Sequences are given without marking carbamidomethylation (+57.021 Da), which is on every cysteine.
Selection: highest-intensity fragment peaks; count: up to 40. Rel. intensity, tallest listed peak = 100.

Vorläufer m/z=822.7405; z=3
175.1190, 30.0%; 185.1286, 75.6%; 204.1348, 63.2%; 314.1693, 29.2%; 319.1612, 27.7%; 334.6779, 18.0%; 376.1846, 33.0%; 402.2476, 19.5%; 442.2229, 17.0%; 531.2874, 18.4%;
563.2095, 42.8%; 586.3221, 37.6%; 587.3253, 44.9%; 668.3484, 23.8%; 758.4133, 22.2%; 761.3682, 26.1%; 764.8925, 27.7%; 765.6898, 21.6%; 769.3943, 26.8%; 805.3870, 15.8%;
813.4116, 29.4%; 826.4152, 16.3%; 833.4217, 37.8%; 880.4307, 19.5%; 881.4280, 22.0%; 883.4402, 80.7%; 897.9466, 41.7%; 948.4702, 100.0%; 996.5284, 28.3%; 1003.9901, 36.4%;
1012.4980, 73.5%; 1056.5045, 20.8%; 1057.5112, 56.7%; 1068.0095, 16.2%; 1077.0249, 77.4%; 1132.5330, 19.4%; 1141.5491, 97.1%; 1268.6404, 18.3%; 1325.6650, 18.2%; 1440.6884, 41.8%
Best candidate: ALEEQTEQREQQLGSAHEVQR
Reliability: secure
Calculated mass: 2465.1895 Da; Share of listed intensity explained: 62%; Bonds covered: 14 of 20; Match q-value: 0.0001; Protein's organism: Caenorhabditis elegans
Peak annotations: 175.1190 y1, 185.1286 b2, 314.1693 b3, 334.6779 y5++, 402.2476 y3, 442.2229 y8++, 531.2874 y4, 668.3484 y5, 761.3682 y19+++, 769.3943 y13++, 826.4152 y7, 833.4217 y14++, 883.4402 y8, 897.9466 y15++, 948.4702 y16++, 996.5284 y9, 1003.9901 y17-NH3++, 1012.4980 y17++, 1068.0095 y18-H2O++, 1077.0249 y18++, 1132.5330 y19-H2O++, 1141.5491 y19++

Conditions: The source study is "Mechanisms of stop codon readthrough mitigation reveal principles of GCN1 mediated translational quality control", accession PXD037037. Species listed for the study: Caenorhabditis elegans and Homo sapiens. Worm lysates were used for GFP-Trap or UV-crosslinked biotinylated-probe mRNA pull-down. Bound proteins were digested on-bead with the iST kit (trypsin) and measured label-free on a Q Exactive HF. The proteins had been digested by trypsin. How were the spectra acquired? On Q Exactive HF, using HCD.